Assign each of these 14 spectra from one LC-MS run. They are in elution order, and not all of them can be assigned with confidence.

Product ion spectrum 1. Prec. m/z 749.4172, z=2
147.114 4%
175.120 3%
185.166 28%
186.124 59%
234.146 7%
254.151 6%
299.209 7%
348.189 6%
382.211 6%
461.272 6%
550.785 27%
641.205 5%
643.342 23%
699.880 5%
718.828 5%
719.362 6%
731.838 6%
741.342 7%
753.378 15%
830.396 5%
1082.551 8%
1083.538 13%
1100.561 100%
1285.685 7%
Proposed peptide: VLGKPK[+27.9949]QEELNSK 85%
Calculated mass: 1496.8199 Da; Intensity explained: 93%; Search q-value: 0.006
Fragment assignments:
* 147.114 = y1
* 185.166 = a2
* 186.124 = internal GK
* 234.146 = y2
* 254.151 = internal PK[+27.9949]
* 299.209 = internal LGK
* 348.189 = y3
* 382.211 = internal PK[+27.9949]Q
* 461.272 = y4
* 550.785 = y9^2
* 643.342 = y11^2
* 699.880 = y12^2
* 719.362 = y6
* 753.378 = internal PK[+27.9949]QEEL
* 830.396 = y7-NH3
* 1082.551 = y9-H2O
* 1083.538 = y9-NH3
* 1100.561 = y9
* 1285.685 = y11

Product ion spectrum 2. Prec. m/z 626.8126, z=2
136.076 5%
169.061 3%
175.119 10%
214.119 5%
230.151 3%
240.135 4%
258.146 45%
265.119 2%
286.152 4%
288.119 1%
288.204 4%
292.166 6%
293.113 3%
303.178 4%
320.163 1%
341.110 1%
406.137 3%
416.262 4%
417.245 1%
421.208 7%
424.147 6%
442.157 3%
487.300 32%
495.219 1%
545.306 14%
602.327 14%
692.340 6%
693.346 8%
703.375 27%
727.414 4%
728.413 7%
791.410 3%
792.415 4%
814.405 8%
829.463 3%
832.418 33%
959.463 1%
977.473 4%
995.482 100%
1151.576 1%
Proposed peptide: TK[+27.9949]YETDAIQR 90%
Calculated mass: 1251.6095 Da; Intensity explained: 80%; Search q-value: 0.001
Fragment assignments:
* 136.076 = imm Y
* 175.119 = y1
* 230.151 = a2
* 240.135 = b2-H2O
* 258.146 = b2
* 265.119 = internal YE-CO
* 286.152 = y2-NH3
* 288.119 = internal TDA
* 292.166 = internal K[+27.9949]Y-CO
* 293.113 = internal YE
* 303.178 = y2
* 320.163 = internal K[+27.9949]Y
* 416.262 = y3
* 421.208 = b3
* 487.300 = y4
* 602.327 = y5
* 703.375 = y6
* 814.405 = y7-H2O
* 832.418 = y7
* 977.473 = y8-H2O
* 995.482 = y8
* 1151.576 = y9

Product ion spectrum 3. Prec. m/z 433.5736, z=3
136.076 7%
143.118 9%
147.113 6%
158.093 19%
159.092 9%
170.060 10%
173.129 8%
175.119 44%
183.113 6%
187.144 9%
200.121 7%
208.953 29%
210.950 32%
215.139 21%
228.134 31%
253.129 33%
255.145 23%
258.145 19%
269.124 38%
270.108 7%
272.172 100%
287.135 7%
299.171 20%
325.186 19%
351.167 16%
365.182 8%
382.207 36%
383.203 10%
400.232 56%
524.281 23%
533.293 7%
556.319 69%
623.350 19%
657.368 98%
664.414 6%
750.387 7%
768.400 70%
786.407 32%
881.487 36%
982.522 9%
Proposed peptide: INATLETK[+27.9949]QPR 90%
Calculated mass: 1297.6990 Da; Intensity explained: 69%; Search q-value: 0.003
Fragment assignments:
* 158.093 = y1-NH3
* 175.119 = y1
* 187.144 = internal TL-CO
* 215.139 = internal TL
* 228.134 = b2
* 255.145 = y2-NH3
* 258.145 = internal TK[+27.9949]
* 269.124 = internal NAT-H2O
* 272.172 = y2
* 287.135 = internal NAT
* 299.171 = b3
* 382.207 = b4-H2O
* 383.203 = y3-NH3
* 400.232 = y3
* 556.319 = y4
* 657.368 = y5
* 768.400 = y6-H2O
* 786.407 = y6

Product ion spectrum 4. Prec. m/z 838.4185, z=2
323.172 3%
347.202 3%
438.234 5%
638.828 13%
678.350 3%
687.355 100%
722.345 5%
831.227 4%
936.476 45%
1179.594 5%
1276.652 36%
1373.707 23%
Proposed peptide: AGSSPPSK[+27.9949]PTEYVTAR 40%
Fragment assignments:
* 347.202 = y3
* 438.234 = internal PPSK[+27.9949]
* 638.828 = y11^2
* 678.350 = y12-H2O^2
* 687.355 = y12^2
* 722.345 = b8-H2O
* 936.476 = y8
* 1179.594 = y10
* 1276.652 = y11
* 1373.707 = y12

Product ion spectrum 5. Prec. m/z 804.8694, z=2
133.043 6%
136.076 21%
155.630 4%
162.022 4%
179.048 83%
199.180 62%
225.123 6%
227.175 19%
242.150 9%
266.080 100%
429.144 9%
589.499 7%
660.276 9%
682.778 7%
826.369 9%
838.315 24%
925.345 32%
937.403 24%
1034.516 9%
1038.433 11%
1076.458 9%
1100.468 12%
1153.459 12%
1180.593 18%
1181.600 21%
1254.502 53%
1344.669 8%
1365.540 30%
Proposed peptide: ILQTDLSHSGQYSC[+57.0215] 99%
Calculated mass: 1607.7250 Da; Intensity explained: 85%; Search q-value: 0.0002; Termini: one end was not made by the enzyme
Fragment assignments:
* 133.043 = imm C(cam)
* 136.076 = imm Y
* 179.048 = y1
* 199.180 = a2
* 227.175 = b2
* 242.150 = internal LQ
* 266.080 = y2
* 429.144 = y3
* 682.778 = y12-H2O^2
* 838.315 = y7
* 925.345 = y8
* 1034.516 = b10-H2O
* 1038.433 = y9
* 1153.459 = y10
* 1180.593 = b11
* 1181.600 = b11 isotope
* 1254.502 = y11
* 1365.540 = y12-NH3

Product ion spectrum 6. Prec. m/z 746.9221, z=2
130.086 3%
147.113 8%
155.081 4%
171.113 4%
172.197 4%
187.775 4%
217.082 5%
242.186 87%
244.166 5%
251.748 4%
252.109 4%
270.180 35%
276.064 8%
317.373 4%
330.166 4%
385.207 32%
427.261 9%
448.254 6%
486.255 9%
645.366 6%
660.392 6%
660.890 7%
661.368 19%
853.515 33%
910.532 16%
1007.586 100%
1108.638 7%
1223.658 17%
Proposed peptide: [+57.0215]-VLDTPGPPVNVTVK 35%
Fragment assignments:
* 130.086 = y1-NH3
* 147.113 = y1
* 155.081 = internal PG
* 217.082 = internal DT
* 242.186 = a2
* 270.180 = b2
* 330.166 = internal LDT
* 385.207 = b3
* 427.261 = y8^2
* 448.254 = internal PGPPV
* 486.255 = b4
* 853.515 = y8
* 910.532 = y9
* 1007.586 = y10
* 1108.638 = y11
* 1223.658 = y12

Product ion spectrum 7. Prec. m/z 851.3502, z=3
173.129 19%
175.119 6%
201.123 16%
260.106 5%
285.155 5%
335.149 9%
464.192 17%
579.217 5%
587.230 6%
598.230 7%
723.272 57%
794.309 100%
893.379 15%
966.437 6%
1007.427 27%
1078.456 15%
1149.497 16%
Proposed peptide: SLDSSDMGSYTC[+57.0215]VAANVAGSDEC[+57.0215]R 90%
Calculated mass: 2551.0261 Da; Intensity explained: 96%; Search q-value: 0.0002; Termini: one end was not made by the enzyme
Fragment assignments:
* 173.129 = a2
* 175.119 = y1
* 201.123 = b2
* 260.106 = internal C[+57.0215]V
* 285.155 = internal ANV
* 335.149 = y2
* 464.192 = y3
* 579.217 = y4
* 587.230 = b6-H2O
* 723.272 = y6
* 794.309 = y7
* 893.379 = y8
* 1007.427 = y9
* 1078.456 = y10
* 1149.497 = y11

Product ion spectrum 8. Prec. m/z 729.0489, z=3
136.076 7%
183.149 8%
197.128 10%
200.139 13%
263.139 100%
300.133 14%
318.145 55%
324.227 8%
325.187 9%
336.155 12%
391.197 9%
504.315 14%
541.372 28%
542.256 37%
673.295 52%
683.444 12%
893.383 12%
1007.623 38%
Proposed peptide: [+57.0215]-VAAENMYGVGEPVQAAPIIAK 40%
Fragment assignments:
* 136.076 = imm Y
* 197.128 = internal PV
* 200.139 = a2
* 324.227 = internal PII
* 325.187 = internal PVQ
* 504.315 = y10^2
* 541.372 = y5
* 542.256 = b5
* 673.295 = b6
* 683.444 = y7
* 893.383 = b8
* 1007.623 = y10

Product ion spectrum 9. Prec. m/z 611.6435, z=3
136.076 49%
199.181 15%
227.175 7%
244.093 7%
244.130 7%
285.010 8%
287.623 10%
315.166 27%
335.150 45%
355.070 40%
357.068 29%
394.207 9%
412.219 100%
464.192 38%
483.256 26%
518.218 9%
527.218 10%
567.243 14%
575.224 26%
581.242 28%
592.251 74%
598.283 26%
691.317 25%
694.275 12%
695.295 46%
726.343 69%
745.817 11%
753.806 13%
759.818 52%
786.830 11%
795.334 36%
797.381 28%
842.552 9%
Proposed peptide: LLSNLFANYAGADAPAD[-18.0106]K 40%
Fragment assignments:
* 136.076 = imm Y
* 199.181 = a2
* 227.175 = b2
* 244.093 = internal GAD
* 244.130 = y2
* 315.166 = y3
* 394.207 = y4-H2O
* 412.219 = y4
* 483.256 = y5
* 598.283 = y6
* 726.343 = y8
* 797.381 = y9

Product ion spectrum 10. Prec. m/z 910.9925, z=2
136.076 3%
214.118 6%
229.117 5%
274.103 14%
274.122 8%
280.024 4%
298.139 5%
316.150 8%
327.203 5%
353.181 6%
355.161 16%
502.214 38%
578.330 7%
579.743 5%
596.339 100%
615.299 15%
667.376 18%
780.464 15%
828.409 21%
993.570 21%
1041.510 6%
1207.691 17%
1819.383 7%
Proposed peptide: [+27.9949]-SISGEINVNVIAPPSAPK 40%
Fragment assignments:
* 214.118 = internal NV
* 229.117 = b2
* 274.103 = internal SGE
* 298.139 = b3-H2O
* 316.150 = b3
* 327.203 = internal INV
* 353.181 = internal APPS
* 355.161 = b4-H2O
* 502.214 = b5
* 578.330 = y6-H2O
* 596.339 = y6
* 615.299 = b6
* 667.376 = y7
* 780.464 = y8
* 828.409 = b8
* 993.570 = y10
* 1041.510 = b10

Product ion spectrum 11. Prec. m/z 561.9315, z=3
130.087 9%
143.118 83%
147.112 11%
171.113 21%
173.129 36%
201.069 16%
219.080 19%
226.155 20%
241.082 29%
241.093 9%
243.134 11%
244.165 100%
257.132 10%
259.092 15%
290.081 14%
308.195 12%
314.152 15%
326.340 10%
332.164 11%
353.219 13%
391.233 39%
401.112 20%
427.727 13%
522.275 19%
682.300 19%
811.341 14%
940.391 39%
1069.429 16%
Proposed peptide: GIMSILEEEC[+57.0215]MFPK 99%
Calculated mass: 1682.7718 Da; Intensity explained: 81%; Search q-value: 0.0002; Termini: one end was not made by the enzyme
Fragment assignments:
* 130.087 = y1-NH3
* 143.118 = a2
* 147.112 = y1
* 171.113 = b2
* 201.069 = internal MS-H2O
* 219.080 = internal MS
* 226.155 = y2-H2O
* 241.082 = internal EE-H2O
* 243.134 = internal LE
* 244.165 = y2
* 259.092 = internal EE
* 290.081 = internal EC[+57.0215]
* 314.152 = internal IMS-H2O
* 332.164 = internal IMS
* 391.233 = y3
* 522.275 = y4
* 682.300 = y5
* 811.341 = y6
* 940.391 = y7
* 1069.429 = y8

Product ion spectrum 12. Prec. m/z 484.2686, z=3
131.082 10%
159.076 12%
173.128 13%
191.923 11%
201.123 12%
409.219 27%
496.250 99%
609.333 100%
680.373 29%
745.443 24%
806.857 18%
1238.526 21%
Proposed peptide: SALSLGELALSFSR 90%
Calculated mass: 1449.7827 Da; Intensity explained: 80%; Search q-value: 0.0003; Termini: one end was not made by the enzyme
Fragment assignments:
* 131.082 = a2
* 159.076 = b2
* 173.128 = internal LS-CO
* 201.123 = internal LS
* 409.219 = y3
* 496.250 = y4
* 609.333 = y5
* 680.373 = y6

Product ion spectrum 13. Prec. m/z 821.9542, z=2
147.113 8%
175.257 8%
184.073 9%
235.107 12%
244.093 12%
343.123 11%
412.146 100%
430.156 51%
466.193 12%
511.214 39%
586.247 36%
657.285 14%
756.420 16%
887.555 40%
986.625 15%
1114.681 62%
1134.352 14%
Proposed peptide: [+27.9949]-AENSVGAVASSAVLVIK 40%
Fragment assignments:
* 147.113 = y1
* 244.093 = internal EN
* 343.123 = b3
* 412.146 = b4-H2O
* 430.156 = b4
* 511.214 = b5-H2O
* 586.247 = b6
* 657.285 = b7
* 887.555 = y9
* 986.625 = y10
* 1114.681 = y12

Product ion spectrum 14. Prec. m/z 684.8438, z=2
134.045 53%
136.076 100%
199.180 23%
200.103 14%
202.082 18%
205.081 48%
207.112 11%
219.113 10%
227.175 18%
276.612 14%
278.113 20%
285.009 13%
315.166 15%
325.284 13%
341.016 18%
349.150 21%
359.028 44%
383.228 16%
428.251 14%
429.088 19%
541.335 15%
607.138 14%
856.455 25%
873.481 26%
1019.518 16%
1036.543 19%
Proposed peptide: LLSNLFANYAGAD 99%
Calculated mass: 1367.6721 Da; Intensity explained: 74%; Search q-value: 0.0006; Termini: one end was not made by the enzyme
Fragment assignments:
* 134.045 = y1
* 136.076 = imm Y
* 199.180 = a2
* 200.103 = internal AGA
* 202.082 = internal SN
* 205.081 = y2
* 219.113 = internal FA
* 227.175 = b2
* 278.113 = internal NY
* 315.166 = internal LSN
* 349.150 = internal ANY
* 428.251 = b4
* 541.335 = b5
* 856.455 = b8-NH3
* 873.481 = b8
* 1019.518 = b9-NH3
* 1036.543 = b9

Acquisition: Derived from Mus musculus. Laser microdissection of type I and II soleus fiber sarcoplasm; formic acid lysis, reduction/alkylation, tryptic digestion; ~200 ng peptides on UltiMate 3000 nano LC coupled to Q Exactive, label-free DDA; Mascot search, spectral counting. Experimental condition: material: soleus muscle fiber sarcoplasm, laser-microdissected; extract: tryptic digest. Proteins were cut into peptides with trypsin. Mass spectrometer: Q Exactive.